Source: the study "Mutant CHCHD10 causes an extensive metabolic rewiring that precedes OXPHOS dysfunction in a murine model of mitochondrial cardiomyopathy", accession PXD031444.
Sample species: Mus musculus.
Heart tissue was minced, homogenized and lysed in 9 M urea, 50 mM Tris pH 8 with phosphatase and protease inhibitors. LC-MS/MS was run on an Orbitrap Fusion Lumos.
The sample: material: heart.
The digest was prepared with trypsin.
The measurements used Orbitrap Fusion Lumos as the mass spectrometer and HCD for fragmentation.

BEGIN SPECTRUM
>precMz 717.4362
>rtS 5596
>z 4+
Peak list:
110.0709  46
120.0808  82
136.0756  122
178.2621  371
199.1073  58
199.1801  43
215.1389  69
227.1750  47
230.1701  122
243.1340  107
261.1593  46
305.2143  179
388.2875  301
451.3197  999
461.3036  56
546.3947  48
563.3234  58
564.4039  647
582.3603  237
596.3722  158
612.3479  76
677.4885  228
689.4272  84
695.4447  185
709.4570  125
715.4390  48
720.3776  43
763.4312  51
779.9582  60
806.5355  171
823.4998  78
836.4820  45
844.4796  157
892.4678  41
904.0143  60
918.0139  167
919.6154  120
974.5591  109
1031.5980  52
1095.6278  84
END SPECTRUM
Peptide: YK(+304.21)LSSNK(+304.21)EEFILEILK(+304.21)
Reliability: 0.99
Modifications: a TMTpro tag on K2, a TMTpro tag on K7 and a TMTpro tag on K16
Chemical formula: C115[13C]21H223N23[15N]6O36
Precursor error: +4.2 ppm
Explained intensity: 69%
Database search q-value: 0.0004
Measured neutral mass: 2865.716 Da
Order taken from the database: Y1-K2, S4-K7
What each peak is: 120.0808 = F immonium | 136.0756 = Y immonium | 199.1801 = int IL-CO | 215.1389 = int LE-CO | 227.1750 = int IL | 243.1340 = int LE | 261.1593 = int FI | 305.2143 = whole tag | 451.3197 = y1 | 546.3947 = y2-H2O | 563.3234 = b9+++ | 564.4039 = y2 | 596.3722 = b2 | 612.3479 = b10+++ | 677.4885 = y3 | 709.4570 = b3 | 715.4390 = b7++ | 763.4312 = int SNK(+304.21)E | 779.9582 = b8++ | 806.5355 = y4 | 844.4796 = b9++ | 918.0139 = b10++ | 919.6154 = y5 | 974.5591 = b11++ | 1095.6278 = b13++